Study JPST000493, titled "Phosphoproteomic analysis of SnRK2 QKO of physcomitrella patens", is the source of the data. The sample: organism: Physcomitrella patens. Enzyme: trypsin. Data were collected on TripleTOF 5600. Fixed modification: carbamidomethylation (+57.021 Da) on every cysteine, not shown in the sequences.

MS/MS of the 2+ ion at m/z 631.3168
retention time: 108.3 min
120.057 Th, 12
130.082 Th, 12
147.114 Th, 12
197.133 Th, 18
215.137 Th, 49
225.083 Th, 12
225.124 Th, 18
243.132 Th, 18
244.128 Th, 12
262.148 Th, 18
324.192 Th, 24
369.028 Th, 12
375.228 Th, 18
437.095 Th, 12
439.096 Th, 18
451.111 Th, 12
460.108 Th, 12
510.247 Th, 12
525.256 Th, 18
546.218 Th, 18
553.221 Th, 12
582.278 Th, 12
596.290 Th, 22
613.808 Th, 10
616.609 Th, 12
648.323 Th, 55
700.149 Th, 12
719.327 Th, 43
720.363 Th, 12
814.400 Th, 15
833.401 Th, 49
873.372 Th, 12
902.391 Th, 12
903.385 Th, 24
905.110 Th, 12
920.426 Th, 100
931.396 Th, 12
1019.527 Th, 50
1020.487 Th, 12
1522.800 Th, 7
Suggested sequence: ELVSNASDALDK (confidence 0.99)
Molecular formula: C52H88N14O22
Residues whose order the peaks leave open: E1-L2, N5-A6, S7-A9, L10-D11
Peak annotations: 147.11 = y1, 375.23 = y3, 648.32 = y6, 833.40 = y8, 920.43 = y9, 510.25 = y10²⁺, 243.13 = b2, 244.13 = y2-H2O, 225.12 = b2-H2O, 324.19 = b3-H2O, 215.14 = a2